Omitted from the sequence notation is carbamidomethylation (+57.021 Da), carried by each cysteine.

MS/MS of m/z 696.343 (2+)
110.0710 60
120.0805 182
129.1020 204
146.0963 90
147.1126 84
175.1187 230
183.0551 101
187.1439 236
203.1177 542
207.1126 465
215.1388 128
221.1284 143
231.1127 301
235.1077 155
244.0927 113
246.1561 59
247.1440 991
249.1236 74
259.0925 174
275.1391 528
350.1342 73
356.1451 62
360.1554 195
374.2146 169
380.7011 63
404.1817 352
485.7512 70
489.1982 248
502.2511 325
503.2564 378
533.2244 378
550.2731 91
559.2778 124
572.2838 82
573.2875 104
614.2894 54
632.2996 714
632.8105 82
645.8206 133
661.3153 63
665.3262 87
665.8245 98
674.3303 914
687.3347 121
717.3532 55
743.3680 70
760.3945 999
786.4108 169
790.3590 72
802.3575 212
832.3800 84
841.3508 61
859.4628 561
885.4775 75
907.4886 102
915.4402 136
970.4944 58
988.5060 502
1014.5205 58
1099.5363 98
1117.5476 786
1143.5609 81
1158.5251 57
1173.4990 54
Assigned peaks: [(120.0805, "F immonium"), (175.1187, "y1+"), (246.1561, "y2+"), (247.1440, "a2+"), (259.0925, "internal EE"), (275.1391, "b2+"), (374.2146, "y3+"), (380.7011, "b6++"), (404.1817, "b3+"), (485.7512, "y8-H2O++"), (503.2564, "y4+"), (533.2244, "b4+"), (550.2731, "y9-H2O++"), (559.2778, "y9++"), (632.8105, "y10++"), (687.3347, "prec-H2O++"), (743.3680, "b6-NH3+"), (760.3945, "b6+"), (859.4628, "y7+"), (970.4944, "y8-H2O+"), (988.5060, "y8+"), (1099.5363, "y9-H2O+"), (1117.5476, "y9+")]
What it could be:
  (+26.02)-TFEEVKEEQAR	good
Explained intensity: 50%; Bonds covered: 9 of 10

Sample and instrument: The sample was sourced from Prevotella intermedia ATCC 25611 = DSM 20706. Sample details: strain: ATCC 25611; medium: brain-heart infusion and tryptic soy broth with hemin, vitamin K and cysteine; time: 24 h growth. Peptides were produced with trypsin as the protease. Mass spectrometer: Orbitrap Fusion Lumos.